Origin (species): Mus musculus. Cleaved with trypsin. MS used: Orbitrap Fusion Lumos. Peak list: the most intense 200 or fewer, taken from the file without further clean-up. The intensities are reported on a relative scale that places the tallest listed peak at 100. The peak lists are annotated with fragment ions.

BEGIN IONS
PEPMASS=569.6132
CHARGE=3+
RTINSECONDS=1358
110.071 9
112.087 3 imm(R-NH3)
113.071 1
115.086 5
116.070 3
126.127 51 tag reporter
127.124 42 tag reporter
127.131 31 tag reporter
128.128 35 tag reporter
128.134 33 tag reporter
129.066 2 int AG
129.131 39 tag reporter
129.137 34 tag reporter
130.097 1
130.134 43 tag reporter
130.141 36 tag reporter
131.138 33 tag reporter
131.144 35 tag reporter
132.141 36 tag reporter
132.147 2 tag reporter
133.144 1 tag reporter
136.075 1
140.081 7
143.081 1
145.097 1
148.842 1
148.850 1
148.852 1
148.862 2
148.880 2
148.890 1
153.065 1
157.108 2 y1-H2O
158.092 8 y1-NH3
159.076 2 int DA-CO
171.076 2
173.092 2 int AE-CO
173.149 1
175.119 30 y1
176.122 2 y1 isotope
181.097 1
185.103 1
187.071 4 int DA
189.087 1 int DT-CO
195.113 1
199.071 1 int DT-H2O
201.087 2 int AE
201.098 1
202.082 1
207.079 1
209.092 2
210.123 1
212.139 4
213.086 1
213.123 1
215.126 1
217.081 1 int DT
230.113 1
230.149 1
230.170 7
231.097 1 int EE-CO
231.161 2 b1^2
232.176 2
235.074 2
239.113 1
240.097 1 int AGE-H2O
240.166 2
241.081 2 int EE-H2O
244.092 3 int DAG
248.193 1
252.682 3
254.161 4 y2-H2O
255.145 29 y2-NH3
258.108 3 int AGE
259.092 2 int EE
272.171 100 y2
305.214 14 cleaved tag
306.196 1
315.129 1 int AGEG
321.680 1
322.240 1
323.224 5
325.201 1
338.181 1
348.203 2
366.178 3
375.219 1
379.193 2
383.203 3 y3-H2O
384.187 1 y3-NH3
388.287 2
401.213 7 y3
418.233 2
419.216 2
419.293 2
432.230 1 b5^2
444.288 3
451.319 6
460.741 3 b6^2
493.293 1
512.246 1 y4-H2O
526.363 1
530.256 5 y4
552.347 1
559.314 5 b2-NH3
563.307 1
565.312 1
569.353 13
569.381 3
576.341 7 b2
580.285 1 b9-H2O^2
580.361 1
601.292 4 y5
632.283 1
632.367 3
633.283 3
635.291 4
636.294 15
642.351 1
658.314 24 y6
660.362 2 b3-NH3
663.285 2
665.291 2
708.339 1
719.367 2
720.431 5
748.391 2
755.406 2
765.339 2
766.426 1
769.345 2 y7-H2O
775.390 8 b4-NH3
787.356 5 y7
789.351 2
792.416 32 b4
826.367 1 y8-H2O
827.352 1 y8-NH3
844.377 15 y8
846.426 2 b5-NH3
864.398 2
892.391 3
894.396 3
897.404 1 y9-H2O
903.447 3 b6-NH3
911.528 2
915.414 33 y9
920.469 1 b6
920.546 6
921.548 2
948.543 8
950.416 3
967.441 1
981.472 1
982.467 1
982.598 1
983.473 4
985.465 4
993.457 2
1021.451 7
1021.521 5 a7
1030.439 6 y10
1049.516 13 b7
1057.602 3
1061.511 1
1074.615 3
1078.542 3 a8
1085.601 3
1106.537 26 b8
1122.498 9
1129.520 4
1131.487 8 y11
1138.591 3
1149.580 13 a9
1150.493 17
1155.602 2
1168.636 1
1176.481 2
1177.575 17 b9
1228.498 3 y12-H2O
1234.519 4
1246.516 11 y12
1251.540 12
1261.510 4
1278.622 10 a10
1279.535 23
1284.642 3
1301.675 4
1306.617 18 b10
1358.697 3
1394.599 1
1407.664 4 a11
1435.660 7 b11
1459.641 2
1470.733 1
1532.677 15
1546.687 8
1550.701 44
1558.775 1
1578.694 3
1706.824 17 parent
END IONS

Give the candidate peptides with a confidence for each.
#1 [+304.2071]-RDTDAGEGAEEPR | 99%

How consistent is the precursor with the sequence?
Taking 569.6137 as the calculated m/z, the error equals -0.8 ppm.

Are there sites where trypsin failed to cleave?
The chain stayed uncut after R1, which makes 1.

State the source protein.
Nuclear factor NF-kappa-B p100 subunit (Nfkb2, Q9WTK5), residues 412 to 424.

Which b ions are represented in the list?
b1, b2, b4, b5, b6, b7, b8, b9, b10 and b11.